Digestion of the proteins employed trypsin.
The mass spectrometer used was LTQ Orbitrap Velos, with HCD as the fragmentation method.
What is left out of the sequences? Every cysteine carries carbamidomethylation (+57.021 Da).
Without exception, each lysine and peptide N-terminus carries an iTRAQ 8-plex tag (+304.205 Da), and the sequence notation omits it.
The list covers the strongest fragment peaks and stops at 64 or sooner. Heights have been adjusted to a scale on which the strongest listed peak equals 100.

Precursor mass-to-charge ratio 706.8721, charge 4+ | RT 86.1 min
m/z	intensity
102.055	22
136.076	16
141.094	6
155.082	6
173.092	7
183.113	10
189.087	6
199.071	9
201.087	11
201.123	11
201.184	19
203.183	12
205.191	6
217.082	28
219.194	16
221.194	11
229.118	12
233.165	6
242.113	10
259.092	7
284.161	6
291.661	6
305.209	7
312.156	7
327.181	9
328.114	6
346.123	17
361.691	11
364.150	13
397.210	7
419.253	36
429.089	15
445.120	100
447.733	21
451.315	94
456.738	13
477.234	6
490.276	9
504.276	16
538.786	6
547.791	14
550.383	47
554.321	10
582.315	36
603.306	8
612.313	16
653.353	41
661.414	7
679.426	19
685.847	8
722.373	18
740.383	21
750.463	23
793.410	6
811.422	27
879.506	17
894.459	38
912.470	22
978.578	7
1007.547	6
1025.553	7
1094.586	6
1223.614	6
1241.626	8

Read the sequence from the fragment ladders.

The precursor ion at m/z 706.8721 carries charge 4+, so its neutral mass is 2823.459 Da.

Series: y; read from: C-terminus; start: water plus a proton (19.018):
y1 451.315: +432.297 = K(+304.21)
y2 550.383: +99.068 = V
y3 679.426: +129.043 = E
y4 750.463: +71.037 = A
y5 879.506: +129.043 = E
y6 978.578: +99.072 = V
What is left from the last y ion to MH+: 1845.89 = an unresolved gap

b ladder, read from the N-terminal end, beginning with a proton (1.007):
b1 419.253: +418.246 = N with the terminal +304.21
b2 582.315: +163.062 = Y
b3 653.353: +71.038 = A
b4 740.383: +87.030 = S
b5 811.422: +71.039 = A
b6 912.470: +101.048 = T
b7 1025.553: +113.083 = L/I
b9 1241.626: +216.073 = a gap consistent with D + T, or E + S

Joining the ladders at b 1241.626 and y 978.578: 605.27 = an unresolved gap

Combined: NYASATL(216.073 Da)(605.27 Da)VEAEVK. These steps give only the mass of each gap. Read L as L or I.

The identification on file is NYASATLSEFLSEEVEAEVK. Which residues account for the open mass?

- SE: calculated 216.075, observed 216.073
- FLSEE: calculated 605.270, observed 605.27
Whole peptide: calculated 2823.464 Da, measured 2823.459.

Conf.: secure
Fragment ions: immonium E at 102.055; immonium Y at 136.076; int(AT-H2O) at 155.082; int(AT) at 173.092; int(LS-H2O) at 183.113; int(SE-CO) at 189.087; int(SE-H2O) at 199.071; int(EA) at 201.087; int(LS) at 201.123; int(SE) at 217.082; int(EV) at 229.118; int(EE) at 259.092; tag ion at 305.209; int(SEE-H2O) at 328.114; int(SEE) at 346.123; int(SEF) at 364.150; b1 at 419.253; y1 at 451.315; int(LSEF) at 477.234; y2 at 550.383; b2 at 582.315; b3 at 653.353; y3-H2O at 661.414; y3 at 679.426; b4-H2O at 722.373; b4 at 740.383; y4 at 750.463; b5-H2O at 793.410; b5 at 811.422; y5 at 879.506; b6-H2O at 894.459; b6 at 912.470; y6 at 978.578; b7 at 1025.553; b8-H2O at 1094.586; b9-H2O at 1223.614; b9 at 1241.626